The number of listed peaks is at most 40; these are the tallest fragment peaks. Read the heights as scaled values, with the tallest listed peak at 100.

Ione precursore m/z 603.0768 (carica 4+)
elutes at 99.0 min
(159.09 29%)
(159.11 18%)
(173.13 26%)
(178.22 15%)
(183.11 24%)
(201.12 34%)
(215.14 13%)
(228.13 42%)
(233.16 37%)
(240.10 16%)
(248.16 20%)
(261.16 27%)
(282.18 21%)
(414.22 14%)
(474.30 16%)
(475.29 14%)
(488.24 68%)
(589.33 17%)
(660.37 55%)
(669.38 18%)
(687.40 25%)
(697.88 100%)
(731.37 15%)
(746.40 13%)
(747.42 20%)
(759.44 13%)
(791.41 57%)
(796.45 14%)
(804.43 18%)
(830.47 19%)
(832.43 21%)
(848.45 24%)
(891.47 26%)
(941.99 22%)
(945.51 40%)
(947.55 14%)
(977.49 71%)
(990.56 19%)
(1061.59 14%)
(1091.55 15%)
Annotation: 248.16: y2, 475.29: y4, 669.38: y5, 990.56: y8, 1061.59: y9, 697.88: y12^2, 747.42: y13^2, 804.43: y14^2, 891.47: y16^2, 941.99: y17^2, 201.12: b2, 660.37: y11-H2O^2, 183.11: b2-H2O, 282.18: b3-H2O, 173.13: a2, 228.13: int. VAG
Sequence: ISVAGVTSSNVGYLAHAIH(+57.02)QVTK - more likely than not or ISVAGVTSSNVGYLAH(+57.02)AIHQVTK - less likely
The doubt is over which residue is modified.
Protein match: Aspartate aminotransferase, mitochondrial (GOT2, P00505); Protein positions: 408-430; Protein's organism: Homo sapiens

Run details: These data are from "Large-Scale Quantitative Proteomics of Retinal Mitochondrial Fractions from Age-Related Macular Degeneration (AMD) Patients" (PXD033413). The sample was obtained from Homo sapiens. Sample conditions: material: retinal pigment epithelium, organelle-enriched fraction; clinical group: no AMD (Minnesota Grading System stage 1). The sample was digested using trypsin. Measurements were performed with Orbitrap Fusion Lumos as the instrument.